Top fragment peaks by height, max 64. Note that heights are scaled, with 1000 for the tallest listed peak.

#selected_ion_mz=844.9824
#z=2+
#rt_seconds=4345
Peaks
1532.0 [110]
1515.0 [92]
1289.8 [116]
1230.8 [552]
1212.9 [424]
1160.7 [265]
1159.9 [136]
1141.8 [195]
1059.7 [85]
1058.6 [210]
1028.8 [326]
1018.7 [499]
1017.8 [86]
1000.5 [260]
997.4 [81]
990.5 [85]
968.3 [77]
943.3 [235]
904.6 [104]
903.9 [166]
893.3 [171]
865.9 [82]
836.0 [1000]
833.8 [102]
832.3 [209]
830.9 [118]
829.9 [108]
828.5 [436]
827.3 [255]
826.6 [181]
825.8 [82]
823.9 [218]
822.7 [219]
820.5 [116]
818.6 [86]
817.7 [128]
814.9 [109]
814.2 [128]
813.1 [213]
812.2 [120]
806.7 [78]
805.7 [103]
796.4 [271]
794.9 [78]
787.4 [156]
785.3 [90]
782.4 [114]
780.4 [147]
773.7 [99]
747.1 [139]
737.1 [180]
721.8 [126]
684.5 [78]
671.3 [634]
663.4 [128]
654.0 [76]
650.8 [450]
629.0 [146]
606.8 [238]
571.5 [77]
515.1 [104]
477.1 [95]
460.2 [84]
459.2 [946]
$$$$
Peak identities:
796.4: y6
836.0: precursor-18^2
893.3: b7
968.3: y8
1289.8: b10
ID: [TMT6plex]-SGYLAGDK[Acetyl]LLPQR
Match probability: 85%
Modified residues: a TMT 6/10/11-plex tag on the N-terminus and acetylation on K8
Precursor error: +2.5 ppm
Share of listed intensity explained: 13%
Cleavages seen: 3 of 12
Protein's organism: Homo sapiens
Neutral mass: 1687.950 Da
Order not fixed by the main ion series: S1-A5, G6-D7, K8-L10, P11-R13

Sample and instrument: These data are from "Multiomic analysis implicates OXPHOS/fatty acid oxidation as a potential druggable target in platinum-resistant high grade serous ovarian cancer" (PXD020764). Source organism: Homo sapiens. Cleavage enzyme: trypsin. The instrument in this experiment was Orbitrap Fusion; ions were fragmented by CID. Fragment tolerance: 0.5 m/z.